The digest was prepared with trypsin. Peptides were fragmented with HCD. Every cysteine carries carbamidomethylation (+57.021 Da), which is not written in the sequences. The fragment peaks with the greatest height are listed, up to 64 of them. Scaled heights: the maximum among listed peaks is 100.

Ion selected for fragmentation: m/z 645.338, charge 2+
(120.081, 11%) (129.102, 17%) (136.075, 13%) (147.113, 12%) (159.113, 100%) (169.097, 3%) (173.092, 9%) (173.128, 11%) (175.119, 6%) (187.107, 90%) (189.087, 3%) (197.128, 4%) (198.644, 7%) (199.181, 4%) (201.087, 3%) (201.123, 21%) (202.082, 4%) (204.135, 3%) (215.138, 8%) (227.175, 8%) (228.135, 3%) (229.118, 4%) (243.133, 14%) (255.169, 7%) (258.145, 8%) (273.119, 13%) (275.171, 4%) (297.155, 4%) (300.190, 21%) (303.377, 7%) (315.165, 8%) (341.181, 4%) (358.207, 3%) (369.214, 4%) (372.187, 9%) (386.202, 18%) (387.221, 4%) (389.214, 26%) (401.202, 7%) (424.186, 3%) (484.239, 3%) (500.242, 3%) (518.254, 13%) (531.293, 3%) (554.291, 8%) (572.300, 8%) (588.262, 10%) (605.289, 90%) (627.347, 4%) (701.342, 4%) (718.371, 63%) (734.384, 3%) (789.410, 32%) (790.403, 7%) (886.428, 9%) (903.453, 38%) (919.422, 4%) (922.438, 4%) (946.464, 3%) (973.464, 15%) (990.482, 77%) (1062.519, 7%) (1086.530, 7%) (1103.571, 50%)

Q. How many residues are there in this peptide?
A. It has 12 residues.

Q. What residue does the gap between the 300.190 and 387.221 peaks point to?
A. The match is serine (S): gap 87.031, residue mass 87.032.

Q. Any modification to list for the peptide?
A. No.

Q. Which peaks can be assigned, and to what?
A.
147.11: y1 +K
275.17: y2 +Q
389.21: y3 +N
518.25: y4 +E
605.29: y5 +S
718.37: y6 +I
789.41: y7 +A
903.45: y8 +N
990.48: y9 +S
1103.57: y10 +L
187.11: b2 +SV
300.19: b3 +L
387.22: b4 +S
572.30: b6 +NA
129.10: y1-H2O
258.15: y2-NH3
372.19: y3-NH3
500.24: y4-H2O
588.26: y5-NH3
701.34: y6-NH3
386.20: y7-H2O²⁺
886.43: y8-NH3
973.46: y9-NH3
1086.53: y10-NH3
169.10: b2-H2O
369.21: b4-H2O
484.24: b5-NH3
554.29: b6-H2O
159.11: a2
173.13: int(LS-CO)
201.12: int(LS)
202.08: int(SN)
273.12: int(SNA)
297.16: int(LSN-H2O)
315.17: int(LSN)
401.20: int(AISE)

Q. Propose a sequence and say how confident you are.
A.
#1 SVLSNAISENQK: very high

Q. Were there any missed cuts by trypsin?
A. Missed sites: 0.

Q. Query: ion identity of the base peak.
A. The ion observed at m/z 159.113 is a2. It represents the first 2 residues (SV), charge 1+, minus CO.

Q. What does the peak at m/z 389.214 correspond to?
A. The ion at m/z 389.214 is y3, corresponding to the last 3 residues (NQK), charge 1+.

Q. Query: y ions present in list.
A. y1, y2, y3, y4, y5, y6, y7, y8, y9 and y10.